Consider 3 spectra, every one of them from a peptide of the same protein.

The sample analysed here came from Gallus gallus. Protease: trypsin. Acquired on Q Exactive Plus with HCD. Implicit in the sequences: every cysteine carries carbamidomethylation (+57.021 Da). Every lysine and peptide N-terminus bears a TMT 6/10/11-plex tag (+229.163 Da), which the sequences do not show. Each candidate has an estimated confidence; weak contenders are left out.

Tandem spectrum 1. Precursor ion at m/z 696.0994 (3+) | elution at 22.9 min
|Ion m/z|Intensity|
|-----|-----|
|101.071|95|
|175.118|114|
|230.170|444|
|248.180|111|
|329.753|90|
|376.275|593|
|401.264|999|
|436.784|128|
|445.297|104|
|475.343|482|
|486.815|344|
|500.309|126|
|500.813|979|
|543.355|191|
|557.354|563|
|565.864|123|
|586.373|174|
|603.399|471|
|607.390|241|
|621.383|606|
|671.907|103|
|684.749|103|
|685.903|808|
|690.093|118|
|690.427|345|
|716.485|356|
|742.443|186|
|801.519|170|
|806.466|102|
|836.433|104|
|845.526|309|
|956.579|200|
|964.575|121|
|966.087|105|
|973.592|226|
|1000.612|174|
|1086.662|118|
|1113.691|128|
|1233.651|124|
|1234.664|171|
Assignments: b(3)++ 401.264 | b(5)++ 500.813 | b(8)++ 685.903 | b(7)++ 621.383 | y(1) 376.275 | b(6)++ 557.354 | y(2) 475.343 | y(3) 603.399 | whole tag 230.170 | y(4) 716.485 | precursor-NH3+++ 690.427 | y(5) 845.526 | y(6) 973.592 | b(9)++ 742.443 | y(3)-NH3 586.373 | b(5) 1000.612 | b(3) 801.519 | b(4)++ 436.784 | b(6) 1113.691 | precursor-H2O+++ 690.093 | y(7) 1086.662 | b(10)++ 806.466 | imm Q 101.071
Call: KVDAQLQELQVK
Match confidence: 99%

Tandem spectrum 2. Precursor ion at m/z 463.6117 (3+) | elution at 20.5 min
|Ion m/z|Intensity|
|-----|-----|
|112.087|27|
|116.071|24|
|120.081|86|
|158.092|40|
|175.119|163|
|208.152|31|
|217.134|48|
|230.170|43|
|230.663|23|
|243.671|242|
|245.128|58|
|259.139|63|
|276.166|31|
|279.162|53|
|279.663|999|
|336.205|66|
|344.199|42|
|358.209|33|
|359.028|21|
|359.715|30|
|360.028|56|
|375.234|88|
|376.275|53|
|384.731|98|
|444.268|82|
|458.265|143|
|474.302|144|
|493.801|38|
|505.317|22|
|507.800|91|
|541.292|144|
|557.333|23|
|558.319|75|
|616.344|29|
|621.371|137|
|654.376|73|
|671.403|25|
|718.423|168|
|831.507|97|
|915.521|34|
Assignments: b(3)++ 279.663 | y(6) 718.423 | y(1) 175.119 | b(3)-NH3 541.292 | y(4) 474.302 | b(6)++ 458.265 | y(5) 621.371 | b(5)++ 384.731 | y(7) 831.507 | b(7)++ 507.800 | y(3) 375.234 | imm F 120.081 | b(3) 558.319 | b(4)-NH3 654.376 | b(4)++ 336.205 | y(2)-NH3 259.139 | int. PF 245.128 | int. PF-CO 217.134 | whole tag 230.170 | int. PFV 344.199 | y(1)-NH3 158.092 | b(6) 915.521 | y(3)-NH3 358.209 | y(2) 276.166 | y(6)++ 359.715 | imm R-NH3 112.087 | b(4) 671.403 | b(8)++ 557.333
Call: RGDLPFVVTR
Match confidence: 99%

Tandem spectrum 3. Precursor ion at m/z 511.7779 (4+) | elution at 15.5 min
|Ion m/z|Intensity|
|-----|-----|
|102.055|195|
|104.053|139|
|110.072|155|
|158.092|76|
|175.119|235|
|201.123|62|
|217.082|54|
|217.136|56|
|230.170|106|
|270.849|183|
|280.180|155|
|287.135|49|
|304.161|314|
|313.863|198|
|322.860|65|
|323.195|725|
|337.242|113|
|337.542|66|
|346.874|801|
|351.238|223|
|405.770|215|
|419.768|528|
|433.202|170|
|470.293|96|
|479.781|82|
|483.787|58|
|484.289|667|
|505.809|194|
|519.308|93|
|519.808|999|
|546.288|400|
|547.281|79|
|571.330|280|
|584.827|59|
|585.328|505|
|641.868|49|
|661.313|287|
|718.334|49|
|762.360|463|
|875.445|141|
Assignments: b(5)++ 519.808 | b(5)+++ 346.874 | b(4)+++ 323.195 | b(4)++ 484.289 | b(3)++ 419.768 | b(6)++ 585.328 | y(6) 762.360 | y(4) 546.288 | y(2) 304.161 | y(5) 661.313 | y(1) 175.119 | b(2)++ 351.238 | imm E 102.055 | y(3) 433.202 | imm H 110.072 | b(3)+++ 280.180 | y(7) 875.445 | imm M 104.053 | whole tag 230.170 | y(1)-NH3 158.092 | int. TD 217.082 | y(2)-NH3 287.135 | b(7)++ 641.868
Call: NKHEAMITDLEER
Match confidence: 99%

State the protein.
Myosin-9 (MYH9, P14105).